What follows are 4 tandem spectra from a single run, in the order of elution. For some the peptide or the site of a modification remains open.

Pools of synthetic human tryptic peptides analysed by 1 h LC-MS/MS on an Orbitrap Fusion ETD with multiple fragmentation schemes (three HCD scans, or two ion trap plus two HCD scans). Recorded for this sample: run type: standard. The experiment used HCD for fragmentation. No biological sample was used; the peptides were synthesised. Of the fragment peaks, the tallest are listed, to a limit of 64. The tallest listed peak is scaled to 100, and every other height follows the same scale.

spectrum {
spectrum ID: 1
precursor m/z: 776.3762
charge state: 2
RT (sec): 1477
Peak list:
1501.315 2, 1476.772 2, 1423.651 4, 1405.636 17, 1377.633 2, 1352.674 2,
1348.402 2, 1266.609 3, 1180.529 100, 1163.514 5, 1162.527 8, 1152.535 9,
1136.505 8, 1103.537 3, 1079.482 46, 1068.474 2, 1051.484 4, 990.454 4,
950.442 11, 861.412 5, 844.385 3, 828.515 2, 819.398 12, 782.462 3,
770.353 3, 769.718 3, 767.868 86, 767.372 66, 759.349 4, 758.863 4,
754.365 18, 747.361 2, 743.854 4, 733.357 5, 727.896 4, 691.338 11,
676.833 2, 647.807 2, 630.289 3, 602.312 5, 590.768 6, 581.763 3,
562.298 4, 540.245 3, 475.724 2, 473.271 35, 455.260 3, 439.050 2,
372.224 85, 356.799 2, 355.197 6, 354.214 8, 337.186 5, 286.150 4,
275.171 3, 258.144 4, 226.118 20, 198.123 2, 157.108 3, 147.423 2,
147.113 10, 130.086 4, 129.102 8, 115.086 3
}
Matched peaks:
| m/z | ion |
|---|---|
| 147.11 | y1+ |
| 275.17 | y2+ |
| 372.22 | y3+ |
| 473.27 | y4+ |
| 602.31 | y5+ |
| 733.36 | y6+ |
| 861.41 | y7+ |
| 990.45 | y8+ |
| 1103.54 | y9+ |
| 1266.61 | y10+ |
| 286.15 | b2+ |
| 562.30 | b4+ |
| 691.34 | b5+ |
| 819.40 | b6+ |
| 950.44 | b7+ |
| 475.72 | b7++ |
| 1079.48 | b8+ |
| 540.25 | b8++ |
| 1180.53 | b9+ |
| 590.77 | b9++ |
| 1405.64 | b11+ |
| 129.10 | y1-H2O+ |
| 130.09 | y1-NH3+ |
| 258.14 | y2-NH3+ |
| 354.21 | y3-H2O+ |
| 355.20 | y3-NH3+ |
| 455.26 | y4-H2O+ |
| 844.39 | y7-NH3+ |
| 1377.63 | y11-H2O+ |
| 1162.53 | b9-H2O+ |
| 581.76 | b9-H2O++ |
| 630.29 | b10-H2O++ |
| 1051.48 | a8+ |
| 1152.54 | a9+ |
| 767.37 | precursor-H2O++ |
| 767.87 | precursor-NH3++ |
| 198.12 | PQ-CO internal |
| 226.12 | PQ internal |
Proposed sequence: REYLEQMETPQK (high)

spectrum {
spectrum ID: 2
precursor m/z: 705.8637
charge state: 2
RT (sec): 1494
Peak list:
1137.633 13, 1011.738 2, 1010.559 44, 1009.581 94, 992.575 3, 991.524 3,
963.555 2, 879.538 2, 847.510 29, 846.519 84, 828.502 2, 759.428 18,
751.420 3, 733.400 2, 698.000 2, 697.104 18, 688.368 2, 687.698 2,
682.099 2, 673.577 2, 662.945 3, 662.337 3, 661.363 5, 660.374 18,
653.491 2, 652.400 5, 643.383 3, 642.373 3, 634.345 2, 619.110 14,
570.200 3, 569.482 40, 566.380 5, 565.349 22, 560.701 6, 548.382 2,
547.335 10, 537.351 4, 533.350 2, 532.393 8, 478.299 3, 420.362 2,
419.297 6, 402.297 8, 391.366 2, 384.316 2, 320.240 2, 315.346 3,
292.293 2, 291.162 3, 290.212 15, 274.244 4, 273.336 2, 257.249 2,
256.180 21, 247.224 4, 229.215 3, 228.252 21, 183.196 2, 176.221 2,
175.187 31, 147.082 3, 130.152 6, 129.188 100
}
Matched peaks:
| m/z | ion |
|---|---|
| 662.34 | y11++ |
| 733.40 | b7-H2O+ |
Proposed sequence: SSVKYSVQLEDR (low)

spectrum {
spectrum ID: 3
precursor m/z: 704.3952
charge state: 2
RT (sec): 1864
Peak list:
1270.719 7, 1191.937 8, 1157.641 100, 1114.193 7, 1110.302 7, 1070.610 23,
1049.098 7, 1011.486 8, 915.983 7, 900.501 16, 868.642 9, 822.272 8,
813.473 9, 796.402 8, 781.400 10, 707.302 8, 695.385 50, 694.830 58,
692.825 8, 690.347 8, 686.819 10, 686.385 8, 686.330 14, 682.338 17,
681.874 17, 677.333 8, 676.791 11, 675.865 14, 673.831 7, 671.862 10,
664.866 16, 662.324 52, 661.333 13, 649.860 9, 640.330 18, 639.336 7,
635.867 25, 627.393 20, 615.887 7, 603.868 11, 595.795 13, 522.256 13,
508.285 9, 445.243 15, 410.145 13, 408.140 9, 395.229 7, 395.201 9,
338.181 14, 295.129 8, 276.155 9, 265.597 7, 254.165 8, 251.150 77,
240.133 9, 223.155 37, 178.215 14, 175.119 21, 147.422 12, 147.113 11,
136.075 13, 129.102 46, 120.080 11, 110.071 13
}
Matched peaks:
| m/z | ion |
|---|---|
| 175.12 | y1+ |
| 627.39 | y5+ |
| 813.47 | y6+ |
| 900.50 | y7+ |
| 1070.61 | y9+ |
| 1157.64 | y10+ |
| 1270.72 | y11+ |
| 635.87 | y11++ |
| 251.15 | b2+ |
| 338.18 | b3+ |
| 395.20 | b4+ |
| 508.29 | b5+ |
| 781.40 | b7+ |
| 223.16 | a2+ |
| 695.39 | precursor-H2O++ |
| 110.07 | immonium H |
Proposed sequence: HLSGLSWPQVKR (high)

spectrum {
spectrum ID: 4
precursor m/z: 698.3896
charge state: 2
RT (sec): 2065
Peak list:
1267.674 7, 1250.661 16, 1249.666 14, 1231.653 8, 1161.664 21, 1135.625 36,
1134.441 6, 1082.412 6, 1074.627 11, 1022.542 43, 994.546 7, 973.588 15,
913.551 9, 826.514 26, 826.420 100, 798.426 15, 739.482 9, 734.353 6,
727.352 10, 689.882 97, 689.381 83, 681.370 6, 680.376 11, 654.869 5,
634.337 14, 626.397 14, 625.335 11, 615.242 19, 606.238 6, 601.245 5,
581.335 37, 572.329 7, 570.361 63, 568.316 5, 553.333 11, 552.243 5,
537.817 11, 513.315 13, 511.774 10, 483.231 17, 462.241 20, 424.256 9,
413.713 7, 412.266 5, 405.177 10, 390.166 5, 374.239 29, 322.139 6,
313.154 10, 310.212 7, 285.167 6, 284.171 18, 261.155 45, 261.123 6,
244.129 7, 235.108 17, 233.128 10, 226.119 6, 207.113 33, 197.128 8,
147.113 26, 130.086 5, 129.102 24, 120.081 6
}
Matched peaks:
| m/z | ion |
|---|---|
| 147.11 | y1+ |
| 284.17 | y2+ |
| 412.27 | y3+ |
| 513.32 | y4+ |
| 626.40 | y5+ |
| 739.48 | y6+ |
| 826.51 | y7+ |
| 973.59 | y8+ |
| 1074.63 | y9+ |
| 537.82 | y9++ |
| 1161.66 | y10+ |
| 581.34 | y10++ |
| 654.87 | y11++ |
| 235.11 | b2+ |
| 322.14 | b3+ |
| 1249.67 | b11+ |
| 625.34 | b11++ |
| 129.10 | y1-H2O+ |
| 130.09 | y1-NH3+ |
| 572.33 | y10-H2O++ |
| 405.18 | b4-H2O+ |
| 552.24 | b5-H2O+ |
| 1231.65 | b11-H2O+ |
| 207.11 | a2+ |
| 689.38 | precursor-H2O++ |
| 120.08 | immonium F |
| 689.88 | precursor-H2O++ isotope |
| 1250.66 | b11+ isotope |
Proposed sequence: SFSTFSILTKHK (fairly high)